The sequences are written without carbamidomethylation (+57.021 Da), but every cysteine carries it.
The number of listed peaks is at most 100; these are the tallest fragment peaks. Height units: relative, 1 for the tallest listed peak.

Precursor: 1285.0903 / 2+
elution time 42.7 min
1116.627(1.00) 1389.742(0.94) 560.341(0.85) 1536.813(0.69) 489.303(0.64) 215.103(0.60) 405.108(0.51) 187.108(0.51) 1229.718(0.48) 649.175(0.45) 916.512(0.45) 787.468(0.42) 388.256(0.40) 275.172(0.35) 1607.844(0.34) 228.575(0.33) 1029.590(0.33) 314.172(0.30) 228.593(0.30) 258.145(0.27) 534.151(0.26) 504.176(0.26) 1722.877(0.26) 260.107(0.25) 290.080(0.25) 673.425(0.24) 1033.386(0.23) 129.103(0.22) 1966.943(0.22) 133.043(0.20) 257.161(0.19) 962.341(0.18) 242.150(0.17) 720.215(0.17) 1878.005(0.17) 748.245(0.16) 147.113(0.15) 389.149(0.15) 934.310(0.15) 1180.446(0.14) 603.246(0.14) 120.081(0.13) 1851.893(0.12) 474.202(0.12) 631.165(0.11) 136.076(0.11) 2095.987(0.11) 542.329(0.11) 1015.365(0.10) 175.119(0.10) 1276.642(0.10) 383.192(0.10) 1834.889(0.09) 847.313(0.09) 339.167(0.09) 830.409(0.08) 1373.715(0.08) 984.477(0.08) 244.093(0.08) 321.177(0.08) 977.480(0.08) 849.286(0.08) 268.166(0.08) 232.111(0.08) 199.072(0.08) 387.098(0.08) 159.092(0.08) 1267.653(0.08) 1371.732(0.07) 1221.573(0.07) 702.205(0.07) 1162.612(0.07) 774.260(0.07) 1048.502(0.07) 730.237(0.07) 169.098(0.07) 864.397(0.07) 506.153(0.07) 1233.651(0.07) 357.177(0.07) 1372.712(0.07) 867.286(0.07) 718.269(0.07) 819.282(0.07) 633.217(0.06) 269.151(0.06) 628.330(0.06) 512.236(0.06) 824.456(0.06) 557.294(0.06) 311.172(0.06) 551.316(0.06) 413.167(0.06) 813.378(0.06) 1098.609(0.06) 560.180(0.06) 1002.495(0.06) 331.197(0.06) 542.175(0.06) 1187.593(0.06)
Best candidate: DVVCEDEDAFCLSLENIATLQK
Reliability: 0.99
Alternative assignments: nothing close
Molecular formula: C108H173N27O41S2
Backbone bonds with an ion: 20 of 21
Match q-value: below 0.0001
Protein match: Protein regulator of cytokinesis 1 (PRC1, O43663)
Taxon: Homo sapiens
Measured neutral mass: 2568.166 Da
Order not shown by the fragments: D1-V2
Marked peaks:
1116.627	y10
1389.742	y12
560.341	y5
1536.813	y13
489.303	y4
215.103	b2
405.108	internal-CED
187.108	a2
1229.718	y11
916.512	y8
787.468	y7
388.256	y3
275.172	y2
1607.844	y14
1029.590	y9
314.172	b3
258.145	y2-NH3
534.151	internal-CEDE
504.176	internal-VCED
1722.877	y15
260.107	internal-VC
290.080	internal-CE
673.425	y6
1033.386	b9
129.103	y1-H2O
1966.943	y17
133.043	imm(C(cam))
257.161	y2-H2O
962.341	b8
242.150	internal-LQ
147.113	y1
389.149	internal-VCE
1180.446	b10
603.246	b5
120.081	imm(F)
474.202	b4
2095.987	y18
542.329	y5-H2O
1015.365	b9-H2O
1834.889	y16-NH3
847.313	b7
339.167	internal-LEN-H2O
1373.715	y12-NH3 M+1
244.093	internal-EN
232.111	internal-VC-CO
387.098	internal-CED-H2O
1371.732	y12-H2O
1048.502	y18++
357.177	internal-LEN
1372.712	y12-NH3
718.269	b6
1098.609	y10-H2O

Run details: The sample was prepared from Homo sapiens. The study characterises the protein content of stress granules in a neural human cell model carrying wild-type FUS or the ALS-linked FUS P525L mutant. Stress granules induced by arsenite were immunoprecipitated through GFP-tagged G3BP1, with beads-only controls, in triplicate. Sample details: material: stress granule immunoprecipitate; genotype: FUS wild type; treatment: anti-GFP pull-down (GFP-G3BP1); stress: sodium arsenite 0.5 mM. Protease used: trypsin. MS instrument: Orbitrap Exploris 480 | fragmentation: HCD.